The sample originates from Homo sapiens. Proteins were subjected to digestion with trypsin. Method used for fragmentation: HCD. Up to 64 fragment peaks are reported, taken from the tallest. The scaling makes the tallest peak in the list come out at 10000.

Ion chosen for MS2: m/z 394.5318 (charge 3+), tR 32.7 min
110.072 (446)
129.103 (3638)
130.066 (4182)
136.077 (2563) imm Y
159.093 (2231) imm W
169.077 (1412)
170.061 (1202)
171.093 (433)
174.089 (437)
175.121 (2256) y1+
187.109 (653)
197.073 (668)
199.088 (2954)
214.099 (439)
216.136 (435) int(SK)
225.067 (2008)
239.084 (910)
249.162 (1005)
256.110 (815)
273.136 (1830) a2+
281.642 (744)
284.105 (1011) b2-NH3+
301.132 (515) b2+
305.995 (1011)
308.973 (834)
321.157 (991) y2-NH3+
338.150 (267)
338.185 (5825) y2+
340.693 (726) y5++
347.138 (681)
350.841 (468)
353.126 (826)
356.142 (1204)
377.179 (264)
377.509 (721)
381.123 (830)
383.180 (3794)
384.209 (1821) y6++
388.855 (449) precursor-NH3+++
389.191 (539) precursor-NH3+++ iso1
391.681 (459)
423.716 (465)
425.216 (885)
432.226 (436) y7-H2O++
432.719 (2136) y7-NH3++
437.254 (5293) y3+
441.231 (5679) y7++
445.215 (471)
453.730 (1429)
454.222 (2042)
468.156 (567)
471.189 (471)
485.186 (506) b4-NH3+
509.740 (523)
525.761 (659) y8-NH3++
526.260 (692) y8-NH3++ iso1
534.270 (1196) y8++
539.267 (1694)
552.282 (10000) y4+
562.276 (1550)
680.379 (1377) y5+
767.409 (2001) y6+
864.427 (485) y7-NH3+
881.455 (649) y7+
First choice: NWNSKDVYR
Conf.: 99%
Monoisotopic mass: 1180.5625 Da | Precursor error: +9.3 ppm | Matched intensity: 55% | Protein's organism: Homo sapiens | Residues whose order the peaks leave open: none